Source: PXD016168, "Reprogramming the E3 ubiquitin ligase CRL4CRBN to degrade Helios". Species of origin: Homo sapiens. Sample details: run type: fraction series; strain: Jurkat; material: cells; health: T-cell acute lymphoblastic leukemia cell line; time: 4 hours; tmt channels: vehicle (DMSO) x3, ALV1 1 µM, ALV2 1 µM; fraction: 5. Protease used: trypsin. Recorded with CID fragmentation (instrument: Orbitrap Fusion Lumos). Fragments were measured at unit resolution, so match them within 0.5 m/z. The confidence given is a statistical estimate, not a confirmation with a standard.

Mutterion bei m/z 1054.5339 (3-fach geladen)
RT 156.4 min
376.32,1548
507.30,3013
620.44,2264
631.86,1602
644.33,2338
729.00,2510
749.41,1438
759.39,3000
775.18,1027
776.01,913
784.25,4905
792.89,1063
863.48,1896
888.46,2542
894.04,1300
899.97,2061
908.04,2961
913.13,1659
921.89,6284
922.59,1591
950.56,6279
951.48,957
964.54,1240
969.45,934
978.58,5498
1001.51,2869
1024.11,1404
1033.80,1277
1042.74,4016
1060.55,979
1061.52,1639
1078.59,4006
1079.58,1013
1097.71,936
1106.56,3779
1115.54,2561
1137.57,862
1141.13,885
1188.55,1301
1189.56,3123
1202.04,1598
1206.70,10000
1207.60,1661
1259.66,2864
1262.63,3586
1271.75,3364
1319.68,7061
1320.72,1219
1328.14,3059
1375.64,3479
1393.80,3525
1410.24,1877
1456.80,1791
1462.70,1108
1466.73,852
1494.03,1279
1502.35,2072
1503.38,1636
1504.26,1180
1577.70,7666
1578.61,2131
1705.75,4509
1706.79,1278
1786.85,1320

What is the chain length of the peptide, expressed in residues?
Residue count: 23.

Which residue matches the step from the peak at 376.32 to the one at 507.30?
A difference of 130.98 is observed; it matches methionine (M), residue mass 131.04.

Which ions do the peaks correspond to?
y1	376.32
y2	507.30
y3	620.44
b9++	631.86
b4	644.33
y10++	729.00
y4	749.41
b5	759.39
y11++	792.89
y5	863.48
b6	888.46
y13++	894.04
b14-H2O++	913.13
b14++	921.89
y6	950.56
y6 isotope	951.48
b15-H2O++	969.45
b15++	978.58
b7	1001.51
y15++	1024.11
b16++	1042.74
y7-H2O	1060.55
y7-NH3	1061.52
y7	1078.59
y7 isotope	1079.58
b17-H2O++	1097.71
b17++	1106.56
b8	1115.54
y17++	1137.57
b18-H2O++	1141.13
y8-H2O	1188.55
y18++	1202.04
y8	1206.70
y8 isotope	1207.60
y19++	1259.66
b9	1262.63
b20++	1271.75
y9	1319.68
y9 isotope	1320.72
b21++	1328.14
b10	1375.64
b22++	1393.80
y22++	1410.24
y10	1456.80
b11	1462.70
b12	1577.70
b12 isotope	1578.61
b13	1705.75
b13 isotope	1706.79
y13	1786.85

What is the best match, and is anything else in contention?
[TMT6plex]-IGEDDEINFLSDQHLQQSNEIMK[TMT6plex]
Match confidence: 0.99

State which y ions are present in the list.
y1, y2, y3, y4, y5, y6, y7, y8, y9, y10, y11, y13, y15, y17, y18, y19 and y22.

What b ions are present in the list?
b4, b5, b6, b7, b8, b9, b10, b11, b12, b13, b14, b15, b16, b17, b20, b21 and b22.

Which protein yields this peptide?
CDK5 regulatory subunit-associated protein 2 (CDK5RAP2, Q96SN8), residues 715 to 737.

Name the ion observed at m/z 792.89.
Peak m/z 792.89 -> y11++: the last 11 residues (QHLQQSNEIMK), charge 2+.